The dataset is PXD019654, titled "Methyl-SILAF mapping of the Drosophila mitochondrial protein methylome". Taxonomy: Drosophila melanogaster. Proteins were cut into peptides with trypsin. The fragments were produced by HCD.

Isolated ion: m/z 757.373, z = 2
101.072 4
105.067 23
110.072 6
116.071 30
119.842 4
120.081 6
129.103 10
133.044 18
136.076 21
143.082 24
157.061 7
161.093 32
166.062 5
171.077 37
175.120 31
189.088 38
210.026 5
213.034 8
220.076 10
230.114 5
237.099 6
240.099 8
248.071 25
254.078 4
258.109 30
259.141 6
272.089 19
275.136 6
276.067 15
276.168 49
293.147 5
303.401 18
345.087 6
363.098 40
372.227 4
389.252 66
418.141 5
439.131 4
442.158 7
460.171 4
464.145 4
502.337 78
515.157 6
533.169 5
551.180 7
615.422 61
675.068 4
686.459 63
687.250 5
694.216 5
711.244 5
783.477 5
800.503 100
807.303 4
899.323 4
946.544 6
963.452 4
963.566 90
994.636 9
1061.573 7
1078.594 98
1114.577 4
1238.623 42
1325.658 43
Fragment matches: 133.044 [C(cam) immonium] | 136.076 [Y immonium] | 161.093 [a2] | 171.077 [b2-H2O] | 175.120 [y1] | 189.088 [b2] | 220.076 [SC[Carbamidomethyl]-CO internal] | 248.071 [SC[Carbamidomethyl] internal] | 258.109 [b3-H2O] | 259.141 [y2-NH3] | 276.067 [C[Carbamidomethyl]D internal] | 276.168 [y2] | 345.087 [SC[Carbamidomethyl]D-H2O internal] | 363.098 [SC[Carbamidomethyl]D internal] | 372.227 [y3-NH3] | 389.252 [y3] | 418.141 [b4-H2O] | 439.131 [C[Carbamidomethyl]DY internal] | 464.145 [TSC[Carbamidomethyl]D internal] | 502.337 [y4] | 533.169 [b5-H2O] | 551.180 [b5] | 615.422 [y5] | 686.459 [y6] | 783.477 [y7-NH3] | 800.503 [y7] | 899.323 [b8] | 946.544 [y8-NH3] | 963.566 [y8] | 1061.573 [y9-NH3] | 1078.594 [y9] | 1238.623 [y10] | 1325.658 [y11]
Shortlist:
- STSC[Carbamidomethyl]DYNALLLTR (prob. 99%)
Modifications: carbamidomethylation on C4
Intensity explained: 80%
Backbone bonds with an ion: 11 of 12
Taxon: Drosophila melanogaster
Precursor neutral mass: 1512.731 Da